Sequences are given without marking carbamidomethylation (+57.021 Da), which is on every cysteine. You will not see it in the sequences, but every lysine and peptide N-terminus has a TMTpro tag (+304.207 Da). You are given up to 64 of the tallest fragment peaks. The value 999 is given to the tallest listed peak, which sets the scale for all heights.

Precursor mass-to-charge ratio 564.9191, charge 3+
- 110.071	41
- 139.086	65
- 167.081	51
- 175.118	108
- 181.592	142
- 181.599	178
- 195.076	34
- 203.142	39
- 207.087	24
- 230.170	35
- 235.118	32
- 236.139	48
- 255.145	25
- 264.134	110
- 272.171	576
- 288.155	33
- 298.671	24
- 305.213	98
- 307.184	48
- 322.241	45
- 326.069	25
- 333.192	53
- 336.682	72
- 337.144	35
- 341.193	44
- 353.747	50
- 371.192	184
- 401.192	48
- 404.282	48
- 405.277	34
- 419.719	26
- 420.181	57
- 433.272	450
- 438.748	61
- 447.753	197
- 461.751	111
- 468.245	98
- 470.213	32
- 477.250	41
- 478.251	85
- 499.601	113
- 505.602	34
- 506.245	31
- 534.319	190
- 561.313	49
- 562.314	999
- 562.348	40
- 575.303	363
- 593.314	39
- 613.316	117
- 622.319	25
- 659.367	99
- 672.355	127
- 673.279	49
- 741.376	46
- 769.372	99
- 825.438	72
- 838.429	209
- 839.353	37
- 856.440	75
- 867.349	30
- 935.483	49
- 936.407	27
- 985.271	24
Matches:
1. QEPPS(ph)PPHS(ph)PR | near certain
Error: -2.3 ppm
Cleavages seen: 6 of 10
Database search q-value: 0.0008
From protein: Heat shock factor protein 1 (Hsf1, P38532)
Taxon: Mus musculus
Measured neutral mass: 1691.735 Da
Stretches of unproven order: P4-P6, P7-S9
Peak identities:
175.118  y_1
272.171  y_2
673.279  y_5
337.144  y_5++
433.272  b_1
562.314  b_2
659.367  b_3
255.145  y_2-NH3
341.193  y_3-H3PO4
478.251  y_4-H3PO4
575.303  y_5-H3PO4
288.155  y_5-H3PO4++
672.355  y_6-H3PO4
336.682  y_6-H3PO4++
839.353  y_7-H3PO4
420.181  y_7-H3PO4++
936.407  y_8-H3PO4
825.438  b_5-H3PO4
405.277  a_1
534.319  a_2
235.118  internal PH
110.071  imm H
305.213  tag ion

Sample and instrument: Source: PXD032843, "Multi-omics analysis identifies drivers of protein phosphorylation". Derived from Mus musculus. Sample details: strain: Collaborative Cross strains (mixed in multiplex); material: heart; treatment: fasted 6 hours; extract: Fe-NTA phosphopeptide enrichment; multiplexed samples: male and female mice of 58 Collaborative Cross strains plus pooled reference. Peptides were generated by digestion with trypsin. Precursors were fragmented using HCD.